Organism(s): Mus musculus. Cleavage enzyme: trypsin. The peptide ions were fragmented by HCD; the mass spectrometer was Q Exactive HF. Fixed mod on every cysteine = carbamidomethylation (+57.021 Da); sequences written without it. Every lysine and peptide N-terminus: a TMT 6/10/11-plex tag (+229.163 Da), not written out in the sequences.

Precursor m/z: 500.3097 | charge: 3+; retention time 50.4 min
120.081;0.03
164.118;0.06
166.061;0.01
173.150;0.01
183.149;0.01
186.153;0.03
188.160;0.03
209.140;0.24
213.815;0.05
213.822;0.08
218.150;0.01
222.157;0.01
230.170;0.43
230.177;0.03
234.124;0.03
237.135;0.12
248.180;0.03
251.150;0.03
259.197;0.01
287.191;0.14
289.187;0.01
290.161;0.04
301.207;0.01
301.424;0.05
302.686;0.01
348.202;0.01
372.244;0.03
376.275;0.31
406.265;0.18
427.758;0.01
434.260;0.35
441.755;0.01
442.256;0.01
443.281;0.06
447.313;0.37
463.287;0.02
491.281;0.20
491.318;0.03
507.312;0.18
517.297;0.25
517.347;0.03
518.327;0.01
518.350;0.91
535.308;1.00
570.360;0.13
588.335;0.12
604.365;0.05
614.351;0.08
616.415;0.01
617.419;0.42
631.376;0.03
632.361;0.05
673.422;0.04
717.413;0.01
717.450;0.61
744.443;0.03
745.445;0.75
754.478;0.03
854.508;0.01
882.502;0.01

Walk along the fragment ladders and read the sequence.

In neutral form, the 3+ precursor at m/z 500.3097 has a mass of 1497.907 Da.

Stepping through the y ions from the C-terminus, beginning from water plus a proton (19.018):
y1 376.275: +357.257 = K(+229.16)
y2 447.313: +71.038 = A
y3 518.350: +71.037 = A
y4 617.419: +99.069 = V
y5 754.478: +137.059 = H
What remains between the final y ion and the whole peptide (MH+)? 744.44 = a gap, not read here

b ladder (N-terminus first), start = proton (1.007):
b1 287.191: +286.184 = G with the terminal +229.16
b2 434.260: +147.069 = F
b3 535.308: +101.048 = T
b4 632.361: +97.053 = P
b5 745.445: +113.084 = L/I
b6 882.502: +137.057 = H

The peptide in the match is GFTPLHVAAK, at 1497.907 Da by calculation. The steps do not tell L from I, so the letters chosen there are not shown by the ladders.

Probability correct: 99%
Peak assignments: {"Imm-F": 120.081, "int HV-CO": 209.140, "tag ion": 230.170, "int HV": 237.135, "int LH": 251.150, "a1": 259.197, "b1": 287.191, "int PLH": 348.202, "y1": 376.275, "a2": 406.265, "b2": 434.260, "b6²⁺": 441.755, "b6²⁺ M+1": 442.256, "y2": 447.313, "a3": 507.312, "b3-H2O": 517.297, "y3": 518.350, "b3": 535.308, "a4": 604.365, "b4-H2O": 614.351, "y4": 617.419, "b4": 632.361, "a5": 717.450, "b5": 745.445, "y5": 754.478, "a6": 854.508, "b6": 882.502}